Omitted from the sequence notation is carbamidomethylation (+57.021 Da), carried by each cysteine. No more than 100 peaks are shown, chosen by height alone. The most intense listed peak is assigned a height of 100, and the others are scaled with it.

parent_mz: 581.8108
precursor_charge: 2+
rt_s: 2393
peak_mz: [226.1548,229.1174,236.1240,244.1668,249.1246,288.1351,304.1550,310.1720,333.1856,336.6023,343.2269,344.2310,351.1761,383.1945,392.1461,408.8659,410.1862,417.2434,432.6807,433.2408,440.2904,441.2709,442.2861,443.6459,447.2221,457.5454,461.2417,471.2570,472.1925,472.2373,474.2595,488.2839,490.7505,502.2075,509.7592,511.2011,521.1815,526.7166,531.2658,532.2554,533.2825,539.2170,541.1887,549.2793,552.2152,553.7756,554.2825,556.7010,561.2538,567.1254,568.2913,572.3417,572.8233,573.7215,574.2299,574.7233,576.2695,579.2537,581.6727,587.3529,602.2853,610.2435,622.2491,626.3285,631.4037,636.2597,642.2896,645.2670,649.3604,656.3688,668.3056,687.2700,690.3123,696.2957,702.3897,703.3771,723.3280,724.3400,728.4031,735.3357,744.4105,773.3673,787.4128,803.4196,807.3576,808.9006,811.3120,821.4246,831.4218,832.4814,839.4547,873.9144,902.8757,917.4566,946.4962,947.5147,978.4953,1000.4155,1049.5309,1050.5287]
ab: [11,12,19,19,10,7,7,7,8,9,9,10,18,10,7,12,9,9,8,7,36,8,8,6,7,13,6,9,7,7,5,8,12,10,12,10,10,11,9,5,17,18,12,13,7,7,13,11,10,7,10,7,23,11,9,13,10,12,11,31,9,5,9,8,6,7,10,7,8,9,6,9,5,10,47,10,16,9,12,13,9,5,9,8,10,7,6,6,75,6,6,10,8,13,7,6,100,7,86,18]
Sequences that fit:
1. LAFEDFPVPK	99%
Elemental formula: C57H83N11O15 | Calculated monoisotopic mass: 1161.6070 Da | Mass error: +0.0 ppm | Bonds covered: 7 of 9 | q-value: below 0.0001 | Neutral mass: 1161.607 Da | Order taken from the database: P7-V8, P9-K10
Ions assigned: 244.17 -> y2 +PK, 440.29 -> y4 +PV, 587.35 -> y5 +F, 702.39 -> y6 +D, 831.42 -> y7 +E, 978.50 -> y8 +F, 1049.53 -> y9 +A, 461.24 -> b4, 576.27 -> b5 +D, 723.33 -> b6 +F, 226.15 -> y2-H2O, 392.15 -> FED internal, 539.22 -> FEDF internal, 1050.53 -> y9 13C

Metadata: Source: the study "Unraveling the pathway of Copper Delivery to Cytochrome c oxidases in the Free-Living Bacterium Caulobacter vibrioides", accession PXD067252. This one is from Caulobacter vibrioides NA1000. The sample: strain: NA1000; material: whole cells. Digestion was done with trypsin. Spectrometer: timsTOF Pro.